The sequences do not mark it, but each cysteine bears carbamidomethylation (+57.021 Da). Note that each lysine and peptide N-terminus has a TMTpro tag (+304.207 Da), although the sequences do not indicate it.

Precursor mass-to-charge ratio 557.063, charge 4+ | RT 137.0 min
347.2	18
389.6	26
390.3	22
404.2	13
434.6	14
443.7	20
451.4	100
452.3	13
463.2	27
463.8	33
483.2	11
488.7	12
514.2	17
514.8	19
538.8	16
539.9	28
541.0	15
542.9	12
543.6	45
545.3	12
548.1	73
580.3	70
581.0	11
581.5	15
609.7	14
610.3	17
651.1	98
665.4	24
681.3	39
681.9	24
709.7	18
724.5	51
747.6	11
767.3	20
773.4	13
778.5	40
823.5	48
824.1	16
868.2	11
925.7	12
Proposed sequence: VFNLFCLYGNIEK, probability 0.99
Mods: only the fixed ones
Molecular formula: C92[13C]14H163N19[15N]4O26S
Calculated mass: 2224.2211 Da
Backbone bonds with an ion: 9 of 12
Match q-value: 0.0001
From protein: Heterogeneous nuclear ribonucleoprotein L-like (Hnrnpll, Q921F4)
Taxon: Mus musculus
Stretches of unproven order: F2-N3, G9-I11
Assigned peaks: 451.4 [y_1] | 580.3 [y_2] | 514.8 [y_6²⁺] | 651.1 [y_8²⁺] | 724.5 [y_9²⁺] | 404.2 [b_1] | 665.4 [b_3] | 778.5 [b_4] | 925.7 [b_5] | 543.6 [b_6²⁺] | 681.3 [b_8²⁺] | 823.5 [b_11²⁺] | 452.3 [y_1 13C]

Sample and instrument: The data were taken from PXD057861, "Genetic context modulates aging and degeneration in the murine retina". The biological source of the sample is Mus musculus. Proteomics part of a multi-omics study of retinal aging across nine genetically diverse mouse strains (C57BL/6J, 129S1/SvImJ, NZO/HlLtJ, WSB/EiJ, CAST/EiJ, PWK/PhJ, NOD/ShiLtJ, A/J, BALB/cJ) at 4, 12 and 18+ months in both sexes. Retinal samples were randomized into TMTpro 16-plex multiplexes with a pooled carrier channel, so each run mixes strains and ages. The sample: material: retina; mixed conditions: nine mouse strains at 4, 12 and 18 months, both sexes, plus pooled carrier channel. The peptides come from proteins digested with trypsin. The spectra come from Orbitrap Eclipse, and fragmentation was by CID. MS2 resolution: low (0.5 m/z tolerance).